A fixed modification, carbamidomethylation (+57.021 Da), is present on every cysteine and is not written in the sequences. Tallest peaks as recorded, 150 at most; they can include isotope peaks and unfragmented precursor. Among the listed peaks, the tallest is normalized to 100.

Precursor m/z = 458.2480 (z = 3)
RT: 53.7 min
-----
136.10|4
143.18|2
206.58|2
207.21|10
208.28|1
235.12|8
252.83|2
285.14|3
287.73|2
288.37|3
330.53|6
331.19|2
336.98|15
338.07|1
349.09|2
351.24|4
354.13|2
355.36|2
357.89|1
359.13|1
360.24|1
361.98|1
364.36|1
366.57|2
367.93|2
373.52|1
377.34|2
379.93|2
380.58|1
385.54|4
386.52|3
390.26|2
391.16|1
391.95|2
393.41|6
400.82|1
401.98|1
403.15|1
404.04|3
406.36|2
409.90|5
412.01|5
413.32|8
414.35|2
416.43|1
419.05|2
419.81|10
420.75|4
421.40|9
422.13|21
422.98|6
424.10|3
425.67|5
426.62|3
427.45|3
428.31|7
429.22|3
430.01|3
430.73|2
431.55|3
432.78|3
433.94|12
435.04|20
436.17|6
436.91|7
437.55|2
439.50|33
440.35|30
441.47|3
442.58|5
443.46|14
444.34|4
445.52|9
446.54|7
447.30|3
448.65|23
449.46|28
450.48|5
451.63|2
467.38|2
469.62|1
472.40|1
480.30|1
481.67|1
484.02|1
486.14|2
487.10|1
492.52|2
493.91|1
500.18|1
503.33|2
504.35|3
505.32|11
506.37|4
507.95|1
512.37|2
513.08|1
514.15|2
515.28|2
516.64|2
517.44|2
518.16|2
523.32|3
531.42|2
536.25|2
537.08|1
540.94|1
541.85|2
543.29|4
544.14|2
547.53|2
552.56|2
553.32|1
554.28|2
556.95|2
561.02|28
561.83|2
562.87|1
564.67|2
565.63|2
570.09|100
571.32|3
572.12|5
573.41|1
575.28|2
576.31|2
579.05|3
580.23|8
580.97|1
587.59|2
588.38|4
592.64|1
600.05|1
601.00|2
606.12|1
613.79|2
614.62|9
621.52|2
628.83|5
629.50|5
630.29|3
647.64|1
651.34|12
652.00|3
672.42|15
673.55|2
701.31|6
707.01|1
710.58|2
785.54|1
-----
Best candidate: AYESHLPAPLFK, secure
Calculated mass: 1371.7187 Da; Precursor error: +2.5 ppm; Bonds covered: 6 of 11; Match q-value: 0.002; Taxon: Saccharomyces cerevisiae; Order not fixed by the main ion series: S4-H5, P7-A8, P9-K12
Interpreted peaks:
504.35 → y4
672.42 → y6
336.98 → y6^2+
505.32 → y9^2+
570.09 → y10^2+
651.34 → y11^2+
235.12 → b2
588.38 → b5
701.31 → b6
561.02 → y10-H2O^2+
207.21 → a2
435.04 → b8^2+ or y11^3+
136.10 → immonium Y
673.55 → y6 M+1

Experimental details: Derived from Saccharomyces cerevisiae. Conditions of this sample: run type: fraction series; material: mother cells; time: one synchronized cell cycle from virgin G1 cells; fraction: 16. Proteolysis: trypsin. Acquisition was done on LTQ Orbitrap. Fragment m/z values are accurate only to about 0.5.